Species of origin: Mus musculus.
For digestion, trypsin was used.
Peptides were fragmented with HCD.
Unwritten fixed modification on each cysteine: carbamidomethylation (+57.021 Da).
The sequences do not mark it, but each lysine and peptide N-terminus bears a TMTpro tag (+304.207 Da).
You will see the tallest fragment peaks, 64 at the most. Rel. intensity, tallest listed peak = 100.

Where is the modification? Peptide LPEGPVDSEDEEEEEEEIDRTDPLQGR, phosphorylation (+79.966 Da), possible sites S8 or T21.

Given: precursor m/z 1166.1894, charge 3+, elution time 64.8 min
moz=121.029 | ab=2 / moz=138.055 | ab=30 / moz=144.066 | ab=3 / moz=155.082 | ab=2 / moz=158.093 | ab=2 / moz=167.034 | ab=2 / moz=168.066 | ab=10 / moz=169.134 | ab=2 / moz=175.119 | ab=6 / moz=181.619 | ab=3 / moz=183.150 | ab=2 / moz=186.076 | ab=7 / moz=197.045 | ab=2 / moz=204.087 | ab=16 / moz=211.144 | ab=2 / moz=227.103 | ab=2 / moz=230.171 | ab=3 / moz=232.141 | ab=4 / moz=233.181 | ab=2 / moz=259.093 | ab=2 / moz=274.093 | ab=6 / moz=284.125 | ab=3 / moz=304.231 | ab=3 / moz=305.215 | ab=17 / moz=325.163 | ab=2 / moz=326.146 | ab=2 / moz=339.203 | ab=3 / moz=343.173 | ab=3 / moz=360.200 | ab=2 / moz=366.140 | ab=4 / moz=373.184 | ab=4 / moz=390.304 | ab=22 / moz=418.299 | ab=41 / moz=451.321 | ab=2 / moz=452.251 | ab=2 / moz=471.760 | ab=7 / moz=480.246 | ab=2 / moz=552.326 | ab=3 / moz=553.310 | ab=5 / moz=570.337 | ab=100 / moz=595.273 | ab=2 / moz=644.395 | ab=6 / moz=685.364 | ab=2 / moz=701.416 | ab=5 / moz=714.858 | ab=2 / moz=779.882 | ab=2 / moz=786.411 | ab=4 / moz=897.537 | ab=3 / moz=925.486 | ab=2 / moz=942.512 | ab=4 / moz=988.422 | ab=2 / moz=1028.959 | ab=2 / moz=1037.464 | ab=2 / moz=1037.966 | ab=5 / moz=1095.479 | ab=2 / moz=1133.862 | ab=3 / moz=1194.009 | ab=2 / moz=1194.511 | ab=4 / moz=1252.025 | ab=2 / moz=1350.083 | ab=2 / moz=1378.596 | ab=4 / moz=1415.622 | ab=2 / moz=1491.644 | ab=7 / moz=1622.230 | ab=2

The modification resides on S8; written in full, LPEGPVDS(ph)EDEEEEEEEIDRTDPLQGR. Supporting ion data: y8(2+) at 471.760, y7 at 786.411 and y8 at 942.512. Fit: S8, not T21.

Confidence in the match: 99%
Annotation: 155.082 (GP internal); 158.093 (y1-NH3); 175.119 (y1); 183.150 (PL-CO internal); 211.144 (PL internal); 227.103 (PE internal); 232.141 (y2); 259.093 (EE internal); 284.125 (PEG internal); 305.215 (intact tag); 339.203 (PLQ internal); 343.173 (y3-NH3); 360.200 (y3); 373.184 (DRT internal); 390.304 (a1); 418.299 (b1); 471.760 (y8(2+)); 480.246 (PEGPV internal); 553.310 (y5-NH3); 570.337 (y5); 595.273 (PEGPVD internal); 644.395 (b3); 685.364 (y6); 701.416 (b4); 714.858 (y12(2+)); 786.411 (y7); 897.537 (b6); 925.486 (y8-NH3); 942.512 (y8); 1028.959 (y17-NH3(2+)); 1037.464 (y17(2+)); 1037.966 (y17(2+) 13C); 1194.009 (y20-H3PO4(2+)); 1194.511 (y20-H3PO4(2+) 13C)